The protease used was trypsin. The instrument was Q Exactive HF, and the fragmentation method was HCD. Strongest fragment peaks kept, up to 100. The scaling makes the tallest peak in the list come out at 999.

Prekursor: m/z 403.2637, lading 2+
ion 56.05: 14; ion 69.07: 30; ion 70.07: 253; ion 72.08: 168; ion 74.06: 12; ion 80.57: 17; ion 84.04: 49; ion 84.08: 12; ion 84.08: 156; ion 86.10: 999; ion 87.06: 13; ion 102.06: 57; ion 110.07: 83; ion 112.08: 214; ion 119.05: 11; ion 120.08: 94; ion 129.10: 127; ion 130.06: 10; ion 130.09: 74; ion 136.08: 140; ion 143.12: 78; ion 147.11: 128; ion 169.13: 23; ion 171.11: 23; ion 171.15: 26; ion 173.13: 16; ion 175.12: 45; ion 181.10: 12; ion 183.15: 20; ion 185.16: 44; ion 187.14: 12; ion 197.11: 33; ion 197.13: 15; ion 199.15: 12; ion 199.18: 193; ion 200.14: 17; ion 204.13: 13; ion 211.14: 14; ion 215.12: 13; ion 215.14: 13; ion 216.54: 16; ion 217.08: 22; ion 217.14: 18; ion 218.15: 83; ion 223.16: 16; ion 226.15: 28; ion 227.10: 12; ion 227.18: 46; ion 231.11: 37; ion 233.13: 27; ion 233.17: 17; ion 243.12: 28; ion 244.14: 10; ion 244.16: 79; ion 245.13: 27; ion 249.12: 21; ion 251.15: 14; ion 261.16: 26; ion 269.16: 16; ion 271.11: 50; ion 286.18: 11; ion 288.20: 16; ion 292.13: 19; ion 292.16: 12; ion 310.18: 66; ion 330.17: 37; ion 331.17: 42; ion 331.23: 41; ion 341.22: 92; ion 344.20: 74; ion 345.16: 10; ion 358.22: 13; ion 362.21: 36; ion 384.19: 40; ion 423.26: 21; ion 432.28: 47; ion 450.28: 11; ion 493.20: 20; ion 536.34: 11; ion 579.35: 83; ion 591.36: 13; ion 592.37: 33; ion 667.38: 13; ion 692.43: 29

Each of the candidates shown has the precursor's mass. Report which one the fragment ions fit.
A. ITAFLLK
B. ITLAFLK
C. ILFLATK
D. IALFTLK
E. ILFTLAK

E

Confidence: confident
Fragment matches: 74.06: immonium T, 84.08: immonium K-NH3, 86.10: immonium L/I, 120.08: immonium F, 129.10: y1-H2O, 130.09: y1-NH3, 147.11: y1, 199.18: a2, 200.14: y2-H2O, 218.15: y2, 227.18: b2, 286.18: internal-TLA, 331.23: y3, 432.28: y4, 579.35: y5, 692.43: y6